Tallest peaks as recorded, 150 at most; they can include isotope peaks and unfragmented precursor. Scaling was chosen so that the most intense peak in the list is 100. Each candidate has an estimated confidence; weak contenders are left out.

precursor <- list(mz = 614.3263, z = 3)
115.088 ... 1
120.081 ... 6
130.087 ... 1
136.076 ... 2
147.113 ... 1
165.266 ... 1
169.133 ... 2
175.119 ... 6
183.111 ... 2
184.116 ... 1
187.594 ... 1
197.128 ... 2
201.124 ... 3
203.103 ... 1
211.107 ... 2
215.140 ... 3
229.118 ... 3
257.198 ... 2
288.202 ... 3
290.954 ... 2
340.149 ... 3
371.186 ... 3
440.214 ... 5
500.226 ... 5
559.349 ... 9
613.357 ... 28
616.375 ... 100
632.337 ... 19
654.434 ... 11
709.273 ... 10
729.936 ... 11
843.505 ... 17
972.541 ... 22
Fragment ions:
y1 175.119
y5 559.349
y6 616.375
y8 843.505
y9 972.541
b2 229.118
b2-18 211.107
b3-18 340.149
a2 201.124
int. PV-28 169.133
int. PV 197.128
int. TL 215.140
int. PVEN 440.214
Candidate: EVELSDPVENIGATLVR (confidence 90%)
Modifications: none | Chemical formula: C79H133N21O29 | Calculated mass: 1839.9578 Da | Mass error: -0.4 ppm | Cleavages seen: 6 of 16 | Residues the ladder does not order: E1-V2, E3-V8, N10-I11, A13-V16

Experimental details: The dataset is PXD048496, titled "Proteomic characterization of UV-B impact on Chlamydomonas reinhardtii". Biological source: Chlamydomonas reinhardtii. The digest was prepared with trypsin. Instrument used: Q Exactive HF.